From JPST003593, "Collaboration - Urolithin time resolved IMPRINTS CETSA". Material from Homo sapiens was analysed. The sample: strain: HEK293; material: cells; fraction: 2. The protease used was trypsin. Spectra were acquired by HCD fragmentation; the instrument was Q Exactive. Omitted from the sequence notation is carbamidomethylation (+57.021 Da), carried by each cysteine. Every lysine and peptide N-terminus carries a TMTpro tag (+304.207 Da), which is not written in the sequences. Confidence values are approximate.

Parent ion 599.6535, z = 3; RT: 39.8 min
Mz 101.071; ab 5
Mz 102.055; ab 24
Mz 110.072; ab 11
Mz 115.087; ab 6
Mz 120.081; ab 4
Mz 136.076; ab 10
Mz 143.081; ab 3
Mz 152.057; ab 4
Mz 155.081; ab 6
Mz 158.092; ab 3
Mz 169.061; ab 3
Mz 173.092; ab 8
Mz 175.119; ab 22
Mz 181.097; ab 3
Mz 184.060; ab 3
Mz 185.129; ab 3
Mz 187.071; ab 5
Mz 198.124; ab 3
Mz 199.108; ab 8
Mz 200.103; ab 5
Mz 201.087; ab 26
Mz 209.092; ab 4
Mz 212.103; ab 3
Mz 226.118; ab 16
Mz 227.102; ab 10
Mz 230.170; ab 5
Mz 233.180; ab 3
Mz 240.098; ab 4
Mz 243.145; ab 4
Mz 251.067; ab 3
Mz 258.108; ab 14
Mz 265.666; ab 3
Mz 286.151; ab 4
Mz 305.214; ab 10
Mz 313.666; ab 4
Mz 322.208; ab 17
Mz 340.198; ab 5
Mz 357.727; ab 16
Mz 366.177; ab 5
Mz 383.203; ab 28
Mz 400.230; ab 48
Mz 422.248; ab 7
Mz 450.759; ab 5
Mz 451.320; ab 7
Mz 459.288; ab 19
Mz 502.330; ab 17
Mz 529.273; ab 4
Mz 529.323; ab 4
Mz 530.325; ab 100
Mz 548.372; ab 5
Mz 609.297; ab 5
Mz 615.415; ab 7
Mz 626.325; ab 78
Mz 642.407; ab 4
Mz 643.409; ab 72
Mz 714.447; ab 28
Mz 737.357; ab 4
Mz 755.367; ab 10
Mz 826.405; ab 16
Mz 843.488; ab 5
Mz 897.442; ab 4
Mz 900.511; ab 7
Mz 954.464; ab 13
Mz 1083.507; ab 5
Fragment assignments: 175.119 -> y1; 400.230 -> y3; 529.273 -> y4; 626.325 -> y5; 313.666 -> y5 2+; 755.367 -> y6; 826.405 -> y7; 897.442 -> y8; 954.464 -> y9; 1083.507 -> y10; 459.288 -> b2; 530.325 -> b3; 643.409 -> b4; 714.447 -> b5; 843.488 -> b6; 900.511 -> b7; 158.092 -> y1-NH3; 286.151 -> y2-NH3; 383.203 -> y3-NH3; 609.297 -> y5-NH3; 737.357 -> y6-H2O; 502.330 -> a3; 615.415 -> a4; 115.087 -> int AA-CO; 143.081 -> int AA; 169.061 -> int EG-H2O; 173.092 -> int AE-CO; 185.129 -> int AL; 187.071 -> int EG; 198.124 -> int PQ-CO; 199.108 -> int EP-CO; 200.103 -> int GAA; 201.087 -> int AE; 209.092 -> int EP-H2O; 226.118 -> int PQ; 227.102 -> int EP; 240.098 -> int AEG-H2O; 258.108 -> int AEG; 101.071 -> immonium Q; 102.055 -> immonium E; 305.214 -> tag ion
Best candidate: PGALAEGAAEPEPQR (very high, 99%)
Mods: only the fixed ones; Molecular formula: C71[13C]7H126N20[15N]2O26; Error: -0.1 ppm; Backbone bonds with an ion: 12 of 14; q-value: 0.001; Protein: Telomeric repeat-binding factor 2-interacting protein 1 (TERF2IP, Q9NYB0); Residues: 115-129; Protein's organism: Homo sapiens